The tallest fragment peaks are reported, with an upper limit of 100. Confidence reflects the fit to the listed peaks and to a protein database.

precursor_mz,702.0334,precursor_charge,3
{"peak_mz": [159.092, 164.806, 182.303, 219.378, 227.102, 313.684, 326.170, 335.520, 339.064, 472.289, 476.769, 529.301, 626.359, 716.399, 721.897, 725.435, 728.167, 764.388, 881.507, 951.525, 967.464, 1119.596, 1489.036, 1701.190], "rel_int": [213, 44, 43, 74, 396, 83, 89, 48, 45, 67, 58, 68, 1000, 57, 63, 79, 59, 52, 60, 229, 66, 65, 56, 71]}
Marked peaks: 159.092 [imm. W], 227.102 [PE internal], 313.684 [y6(2+)], 326.170 [PEV internal], 472.289 [y4], 529.301 [y5], 626.359 [y6], 725.435 [y7], 951.525 [y9], 967.464 [b11-H2O], 1119.596 [y11]
Likeliest peptide: GSGGAGWGELLPAPEVPGPLSR
How sure: probable, 90%
Elemental formula: C94H146N26O29 | Explained intensity: 76% | From protein: Coiled-coil domain-containing protein 120 (Ccdc120, A2AEV7) | Species: Mus musculus | Precursor neutral mass: 2103.078 Da | Order not fixed by the main ion series: G1-L11, P12-A13, P14-E15, P19-R22

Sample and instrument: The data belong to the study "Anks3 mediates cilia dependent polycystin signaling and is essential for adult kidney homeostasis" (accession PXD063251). This sample is of Mus musculus origin. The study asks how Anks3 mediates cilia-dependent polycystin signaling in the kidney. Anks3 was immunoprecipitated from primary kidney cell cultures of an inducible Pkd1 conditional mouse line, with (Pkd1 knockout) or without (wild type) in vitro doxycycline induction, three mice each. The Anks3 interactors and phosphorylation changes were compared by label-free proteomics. Conditions of this sample: strain: Pkd1 flox/flox; Pax8rtTA; TetOCre; material: primary kidney cell culture; extract: anti-Anks3 immunoprecipitate, 75 kDa gel band. Digestion of the proteins employed trypsin. Instrument used: Q Exactive Plus.